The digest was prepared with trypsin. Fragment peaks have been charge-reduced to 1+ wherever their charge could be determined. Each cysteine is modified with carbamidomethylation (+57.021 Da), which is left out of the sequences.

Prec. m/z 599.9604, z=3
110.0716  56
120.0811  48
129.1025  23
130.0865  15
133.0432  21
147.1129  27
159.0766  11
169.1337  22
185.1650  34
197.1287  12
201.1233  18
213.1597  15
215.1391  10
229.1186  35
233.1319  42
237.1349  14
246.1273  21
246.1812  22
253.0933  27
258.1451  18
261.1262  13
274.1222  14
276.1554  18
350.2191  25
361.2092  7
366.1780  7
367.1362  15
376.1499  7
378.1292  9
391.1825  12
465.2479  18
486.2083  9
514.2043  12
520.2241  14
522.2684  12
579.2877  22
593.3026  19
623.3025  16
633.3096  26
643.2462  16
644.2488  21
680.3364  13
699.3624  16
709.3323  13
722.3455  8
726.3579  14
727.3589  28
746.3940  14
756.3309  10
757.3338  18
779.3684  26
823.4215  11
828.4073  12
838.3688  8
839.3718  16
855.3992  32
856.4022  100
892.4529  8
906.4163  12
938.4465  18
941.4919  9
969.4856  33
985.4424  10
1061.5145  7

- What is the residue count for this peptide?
  It has 16 residues.

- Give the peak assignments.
  147.1129 y1 +K | 276.1554 y2 +E | 391.1825 y3 +D | 520.2241 y4 +E | 633.3096 y5 +I | 746.3940 y6 +I | 906.4163 y7 +C | 237.1349 b2 +VH | 522.2684 b5 +GDL | 593.3026 b6 +A | 722.3455 b7 +E | 779.3684 b8 +G | 892.4529 b9 +L | 129.1025 y1-H2O | 130.0865 y1-NH3 | 258.1451 y2-H2O | 110.0716 imm. H | 133.0432 imm. C(cam)

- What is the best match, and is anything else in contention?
  VHGDLAEGLCIIEDEK (confident)

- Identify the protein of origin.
  Ankyrin-3 isoform X1 (LOC118280717, A0A9R0DXM4, Spodoptera frugiperda), residues 1672 to 1687 (shared; other genes: 1).